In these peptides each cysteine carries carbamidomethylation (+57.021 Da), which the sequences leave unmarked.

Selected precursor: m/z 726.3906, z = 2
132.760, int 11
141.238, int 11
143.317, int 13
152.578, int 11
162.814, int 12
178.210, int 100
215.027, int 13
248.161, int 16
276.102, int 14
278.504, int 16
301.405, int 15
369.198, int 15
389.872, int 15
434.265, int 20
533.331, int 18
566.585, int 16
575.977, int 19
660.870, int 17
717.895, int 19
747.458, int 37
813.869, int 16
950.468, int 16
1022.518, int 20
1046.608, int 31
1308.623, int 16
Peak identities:
* 248.161 = y(2)
* 434.265 = y(4)
* 533.331 = y(5)
* 747.458 = y(7)
* 1046.608 = y(9)
Likeliest peptide: EFEGK[+114.0429]TLVSVTK, very likely
Mods: a diglycine remnant of ubiquitin on K5
Theoretical neutral mass: 1450.7668 Da
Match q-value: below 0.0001
Neutral mass: 1450.767 Da

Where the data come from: The sample was taken from Homo sapiens. Conditions of this sample: strain: HEK293T; material: cells; extract: K-ε-GG ubiquitin remnant peptide enrichment. Protein digestion was performed with trypsin. The fragmentation method was HCD, and the measurements were made on Orbitrap Fusion Lumos.